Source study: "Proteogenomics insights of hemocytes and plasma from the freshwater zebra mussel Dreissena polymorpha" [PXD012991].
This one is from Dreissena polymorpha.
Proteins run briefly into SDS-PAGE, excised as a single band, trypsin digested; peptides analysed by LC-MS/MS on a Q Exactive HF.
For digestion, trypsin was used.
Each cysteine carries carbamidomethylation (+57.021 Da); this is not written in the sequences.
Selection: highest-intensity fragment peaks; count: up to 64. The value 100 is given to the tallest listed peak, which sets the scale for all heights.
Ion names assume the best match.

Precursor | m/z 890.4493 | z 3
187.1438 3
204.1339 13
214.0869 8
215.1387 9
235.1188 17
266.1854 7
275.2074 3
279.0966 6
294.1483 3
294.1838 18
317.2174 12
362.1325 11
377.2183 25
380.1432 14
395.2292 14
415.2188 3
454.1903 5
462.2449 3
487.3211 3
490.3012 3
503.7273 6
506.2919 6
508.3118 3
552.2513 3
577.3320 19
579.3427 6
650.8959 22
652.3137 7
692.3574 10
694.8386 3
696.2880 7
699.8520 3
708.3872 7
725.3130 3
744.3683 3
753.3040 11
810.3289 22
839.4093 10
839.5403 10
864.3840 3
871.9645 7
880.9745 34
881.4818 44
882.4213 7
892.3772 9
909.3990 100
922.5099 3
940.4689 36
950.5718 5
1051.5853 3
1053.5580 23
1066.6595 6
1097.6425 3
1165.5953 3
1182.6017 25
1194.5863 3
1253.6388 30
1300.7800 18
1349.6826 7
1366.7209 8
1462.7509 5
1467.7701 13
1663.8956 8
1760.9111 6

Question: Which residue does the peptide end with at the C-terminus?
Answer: The residue is lysine (K).

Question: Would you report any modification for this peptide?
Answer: No reportable modification.

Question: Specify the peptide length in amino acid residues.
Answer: Its length is 27 residues.

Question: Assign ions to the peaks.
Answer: internal TL-28 187.1438, internal TL 215.1387, y2 275.2074, internal PPVT 395.2292, internal TLAE 415.2188, b4 454.1903, b11^2 503.7273, y5 506.2919, internal PPVTL 508.3118, b12^2 552.2513, y6 577.3320, b14^2 652.3137, y7 692.3574, b7 696.2880, b15-18^2 699.8520, a8 725.3130, b16^2 744.3683, b8 753.3040, b9 810.3289, y17-18^2 871.9645, y17^2 880.9745, y17^2 isotope 881.4818, b10-17 892.3772, b10 909.3990, y9 940.4689, y10 1053.5580, y11 1182.6017, y12 1253.6388, y13-17 1349.6826, y13 1366.7209, y14 1467.7701, y16 1663.8956

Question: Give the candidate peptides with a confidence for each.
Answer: GVHCNGAGGVPPVTLAEITFDAGSSKK (firm)
Apparently also in the isolation window: YDTVPHVQPGVVGILGK [z=2] - y2 204.1339, b2 279.0966, y3 317.2174, b3 380.1432, y5 487.3211, y9 839.5403, y11 1066.6595, y13 1300.7800